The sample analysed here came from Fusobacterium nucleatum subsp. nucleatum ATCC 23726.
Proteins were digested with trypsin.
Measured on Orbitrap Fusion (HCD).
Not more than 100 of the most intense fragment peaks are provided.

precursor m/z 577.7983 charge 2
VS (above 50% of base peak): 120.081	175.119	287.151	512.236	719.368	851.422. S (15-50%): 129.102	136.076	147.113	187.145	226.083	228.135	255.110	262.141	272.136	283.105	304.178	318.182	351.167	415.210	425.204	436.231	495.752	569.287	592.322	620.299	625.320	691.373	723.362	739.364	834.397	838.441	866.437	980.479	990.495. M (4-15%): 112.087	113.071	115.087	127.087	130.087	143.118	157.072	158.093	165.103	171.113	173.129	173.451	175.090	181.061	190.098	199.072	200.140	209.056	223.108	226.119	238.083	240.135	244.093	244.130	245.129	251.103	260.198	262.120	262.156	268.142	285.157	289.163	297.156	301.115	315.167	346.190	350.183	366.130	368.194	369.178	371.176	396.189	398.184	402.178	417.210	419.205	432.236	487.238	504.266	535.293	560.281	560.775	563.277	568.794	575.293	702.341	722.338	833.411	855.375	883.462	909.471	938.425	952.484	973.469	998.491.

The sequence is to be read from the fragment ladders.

A neutral mass of 1153.582 Da follows from the precursor at m/z 577.7983 with charge 2+.

y-ion ladder, read starting at the C-terminus, from H2O plus a proton (19.018):
y1 175.119: +156.101 = R
y2 289.163: +114.044 = N
y3 436.231: +147.068 = F
y? 592.322: +156.091 = perhaps R, or G + V (order unknown)
y? 723.362: +131.040 = M
y? 851.422: +128.060 = Q
Spacing between the final y ion and MH+: 303.17 = perhaps F + R (order unknown)

Here is the b series, read from the N-terminus and starting from a proton (1.007):
b2 304.178: +303.171 = perhaps F + R (order unknown)
b3 432.236: +128.058 = Q
b4 563.277: +131.041 = M
b5 620.299: +57.022 = G
b6 719.368: +99.069 = V
b7 866.437: +147.069 = F
b8 980.479: +114.042 = N
Difference between MH+ less water and the last b ion: 156.10 = R

These steps get as far as {303.171}QMGVFNR, leaving the gaps open.

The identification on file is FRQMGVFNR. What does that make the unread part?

303.171: FR, 303.170 by calculation
Total: 1153.581 Da calculated, 1153.582 Da from the precursor.

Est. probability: 99%
Labelled peaks: y1+ (175.119) | y2+ (289.163) | y3+ (436.231) | y5+ (592.322) | y6+ (723.362) | y7+ (851.422) | y8++ (504.266) | b2+ (304.178) | b3+ (432.236) | b4+ (563.277) | b5+ (620.299) | b6+ (719.368) | b7+ (866.437) | b8+ (980.479) | y1-NH3+ (158.093) | y2-NH3+ (272.136) | y3-NH3+ (419.205) | y5-NH3+ (575.293) | y7-NH3+ (834.397) | y8-NH3+ (990.495) | y8-NH3++ (495.752) | b2-NH3+ (287.151) | b3-NH3+ (415.210) | b6-NH3+ (702.341) | b7-NH3++ (425.204) | a6+ (691.373) | a7+ (838.441) | a8+ (952.484) | precursor-H2O++ (568.794) | precursor-NH3++ (569.287) | int FN (262.120) | imm R-NH3 (112.087) | imm F (120.081)
Looks chimeric with: ENGLNISYDK (2+), giving y1+ (147.113) | b2+ (244.093) | y2+ (262.141) | b3+ (301.115) | y4+ (512.236) | y5+ (625.320) | y6+ (739.364) | y8+ (909.471)